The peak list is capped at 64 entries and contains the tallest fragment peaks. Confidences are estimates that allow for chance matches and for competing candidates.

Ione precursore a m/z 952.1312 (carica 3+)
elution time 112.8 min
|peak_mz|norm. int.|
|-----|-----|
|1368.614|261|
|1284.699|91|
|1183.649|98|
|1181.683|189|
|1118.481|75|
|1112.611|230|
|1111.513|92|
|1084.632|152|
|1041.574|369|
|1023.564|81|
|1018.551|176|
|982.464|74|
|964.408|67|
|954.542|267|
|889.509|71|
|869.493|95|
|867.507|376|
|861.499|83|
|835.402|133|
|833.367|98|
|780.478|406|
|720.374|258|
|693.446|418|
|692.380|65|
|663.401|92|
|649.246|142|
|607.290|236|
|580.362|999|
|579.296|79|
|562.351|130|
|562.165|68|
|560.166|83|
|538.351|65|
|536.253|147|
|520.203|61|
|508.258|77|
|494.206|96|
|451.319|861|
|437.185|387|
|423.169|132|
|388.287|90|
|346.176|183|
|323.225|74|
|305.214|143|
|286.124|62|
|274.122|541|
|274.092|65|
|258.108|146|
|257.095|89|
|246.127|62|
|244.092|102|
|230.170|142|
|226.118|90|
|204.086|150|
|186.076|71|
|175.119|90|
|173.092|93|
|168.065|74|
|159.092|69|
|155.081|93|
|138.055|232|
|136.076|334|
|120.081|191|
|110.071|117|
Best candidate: LC[Carbamidomethyl]YVALDFEQEMATAASSSSLEK[TMTpro]
Assignment confidence: 99%
PTMs: carbamidomethylation on C2 and a TMTpro tag on K23 | Matched intensity: 72% | Backbone bonds with an ion: 19 of 22 | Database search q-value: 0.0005 | Order taken from the database: L1-C2, Q10-E11, M12-A13
Peak assignments:
m/z 451.319: y1
m/z 580.362: y2
m/z 693.446: y3
m/z 780.478: y4
m/z 867.507: y5
m/z 954.542: y6
m/z 1041.574: y7
m/z 1112.611: y8
m/z 1183.649: y9
m/z 1284.699: y10
m/z 274.122: b2
m/z 437.185: b3
m/z 536.253: b4
m/z 607.290: b5
m/z 720.374: b6
m/z 835.402: b7
m/z 982.464: b8
m/z 1111.513: b9
m/z 1368.614: b11
m/z 562.351: y2-H2O
m/z 1023.564: y7-H2O
m/z 246.127: a2
m/z 508.258: a4
m/z 579.296: a5
m/z 692.380: a6
m/z 155.081: internal-AT-H2O
m/z 173.092: internal-AT
m/z 258.108: internal-EQ
m/z 423.169: internal-C[Carbamidomethyl]YV
m/z 494.206: internal-C[Carbamidomethyl]YVA
m/z 520.203: internal-DFEQ
m/z 120.081: Imm-F
m/z 136.076: Imm-Y
m/z 305.214: tag ion

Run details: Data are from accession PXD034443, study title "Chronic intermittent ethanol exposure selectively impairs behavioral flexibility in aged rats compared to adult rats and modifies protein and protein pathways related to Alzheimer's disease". The biological source of the sample is Rattus norvegicus. Sample conditions: material: hippocampus; time: aged (70 weeks old at start); extract: phosphopeptide enrichment; tmt mix: ethanol gavage and water gavage rats; fraction: 4. Digest: trypsin. Analysis was carried out on Q Exactive HF.